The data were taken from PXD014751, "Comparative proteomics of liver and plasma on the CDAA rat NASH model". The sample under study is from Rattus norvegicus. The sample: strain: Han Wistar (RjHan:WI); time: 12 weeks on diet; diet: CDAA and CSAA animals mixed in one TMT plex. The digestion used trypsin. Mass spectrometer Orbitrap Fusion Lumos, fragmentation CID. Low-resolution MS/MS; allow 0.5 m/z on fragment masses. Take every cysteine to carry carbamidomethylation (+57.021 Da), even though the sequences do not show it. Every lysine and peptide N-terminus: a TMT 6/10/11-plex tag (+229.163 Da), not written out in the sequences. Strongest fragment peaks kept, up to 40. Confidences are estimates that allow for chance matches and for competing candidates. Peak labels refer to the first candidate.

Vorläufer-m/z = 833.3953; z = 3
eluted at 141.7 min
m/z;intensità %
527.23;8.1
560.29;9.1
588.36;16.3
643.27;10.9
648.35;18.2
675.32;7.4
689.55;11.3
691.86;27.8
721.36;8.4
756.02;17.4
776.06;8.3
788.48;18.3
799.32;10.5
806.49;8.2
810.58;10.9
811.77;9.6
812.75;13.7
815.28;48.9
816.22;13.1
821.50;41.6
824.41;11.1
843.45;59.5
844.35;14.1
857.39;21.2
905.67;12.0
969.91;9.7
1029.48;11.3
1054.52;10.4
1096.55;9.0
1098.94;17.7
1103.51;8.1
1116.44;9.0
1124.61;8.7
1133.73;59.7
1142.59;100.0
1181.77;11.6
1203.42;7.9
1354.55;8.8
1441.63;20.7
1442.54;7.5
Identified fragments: 560.29 -> y5, 857.39 -> y8, 1029.48 -> y10, 1116.44 -> y11, 1203.42 -> y12, 588.36 -> b3, 675.32 -> b4, 843.45 -> b6, 1181.77 -> b9, 648.35 -> b10++, 691.86 -> b11++, 821.50 -> b14++, 905.67 -> b16++, 969.91 -> b17++, 1098.94 -> b19++, 1142.59 -> b20++, 1133.73 -> b20-H2O++, 844.35 -> b6 M+1
Top candidate: ETQSPAPLQNSSGDPAEEESPV, fairly high, 90%
Mods: only the fixed ones
Theoretical neutral mass: 2497.1659 Da
Error: -0.7 ppm
Cleavages seen: 12 of 21
Source protein: Monocarboxylate transporter 1 (Slc16a1, P53987)
Protein's organism: Rattus norvegicus
Observed mass: 2497.164 Da
Residues whose order the peaks leave open: E1-Q3, P5-A6, P7-Q9, G13-D14, P15-A16, P21-V22